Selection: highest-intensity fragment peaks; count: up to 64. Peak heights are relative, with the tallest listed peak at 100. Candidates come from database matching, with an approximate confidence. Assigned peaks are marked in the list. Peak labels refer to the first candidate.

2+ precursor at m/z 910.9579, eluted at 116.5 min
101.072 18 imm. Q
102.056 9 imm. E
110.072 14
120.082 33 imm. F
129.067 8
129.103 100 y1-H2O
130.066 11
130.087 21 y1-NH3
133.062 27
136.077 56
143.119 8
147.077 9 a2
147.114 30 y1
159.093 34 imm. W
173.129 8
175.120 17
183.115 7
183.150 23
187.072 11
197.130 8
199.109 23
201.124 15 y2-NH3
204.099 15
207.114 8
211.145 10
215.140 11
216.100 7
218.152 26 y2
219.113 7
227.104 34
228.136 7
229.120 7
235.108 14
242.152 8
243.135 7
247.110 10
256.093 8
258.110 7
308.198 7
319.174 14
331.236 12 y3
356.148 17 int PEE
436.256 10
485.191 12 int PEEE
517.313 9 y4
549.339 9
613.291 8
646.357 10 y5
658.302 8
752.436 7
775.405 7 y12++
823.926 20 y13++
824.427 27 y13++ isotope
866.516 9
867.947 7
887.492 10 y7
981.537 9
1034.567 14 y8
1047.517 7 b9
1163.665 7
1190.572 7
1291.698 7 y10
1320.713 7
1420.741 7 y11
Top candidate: SSPEEEKFIQEWLAK (confidence 0.99)
Bond coverage: 12 of 14
Protein: F1F0 ATP synthase subunit k (ATP19, A0A1D8PFD4)
Neutral mass: 1819.901 Da

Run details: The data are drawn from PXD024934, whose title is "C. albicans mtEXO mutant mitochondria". Organism(s): Candida albicans. Sample conditions: material: isolated mitochondria; extract: FASP trypsin digest. Enzymatic digestion was performed using trypsin. MS instrument: LTQ Orbitrap Elite | fragmentation: HCD.